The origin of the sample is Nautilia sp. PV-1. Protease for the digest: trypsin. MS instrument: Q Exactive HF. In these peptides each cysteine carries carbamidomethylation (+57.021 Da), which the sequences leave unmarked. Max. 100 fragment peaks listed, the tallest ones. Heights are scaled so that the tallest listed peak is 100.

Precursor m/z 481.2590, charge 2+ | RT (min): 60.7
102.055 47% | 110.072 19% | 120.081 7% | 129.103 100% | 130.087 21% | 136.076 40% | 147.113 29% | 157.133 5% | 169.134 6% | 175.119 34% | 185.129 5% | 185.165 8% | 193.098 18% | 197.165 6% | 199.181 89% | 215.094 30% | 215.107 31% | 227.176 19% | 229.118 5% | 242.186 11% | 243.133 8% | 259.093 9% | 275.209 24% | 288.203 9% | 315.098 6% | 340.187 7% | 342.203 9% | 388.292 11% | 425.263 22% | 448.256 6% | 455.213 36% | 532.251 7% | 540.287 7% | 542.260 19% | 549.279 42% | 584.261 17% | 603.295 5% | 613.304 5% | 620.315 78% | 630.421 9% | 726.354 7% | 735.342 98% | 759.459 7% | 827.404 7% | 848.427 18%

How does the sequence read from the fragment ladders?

Since the precursor at m/z 481.2590 has charge 2+, its neutral mass is 960.503 Da.

y series read C-terminus first; origin at water plus a proton (19.018):
y1 175.119: +156.101 = R
y? 549.279: +374.160 = a gap, left open
y? 620.315: +71.036 = A
y? 735.342: +115.027 = D
y? 848.427: +113.085 = L/I
Subtract the last y ion from the whole peptide (MH+): 113.08 = L/I

b-ion series, N-terminus onward, starting at 1.007 (a proton):
b2 227.176: +226.169 = a gap consistent with L/I + L/I
b3 342.203: +115.027 = D

So far the sequence reads LLDA{374.160}R, with masses in place of the unread parts. Leu and Ile weigh the same, so both are written L.

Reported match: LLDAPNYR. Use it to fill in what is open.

374.160 = PNY (calculated 374.159)
The peptide's calculated mass is 960.503 Da.

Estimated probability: 0.99
Annotation: 136.08 -> Y immonium | 175.12 -> y1+ | 199.18 -> a2+ | 227.18 -> b2+ | 229.12 -> int LD | 342.20 -> b3+ | 532.25 -> y4-NH3+ | 549.28 -> y4+ | 603.30 -> y5-NH3+ | 620.32 -> y5+ | 735.34 -> y6+ | 848.43 -> y7+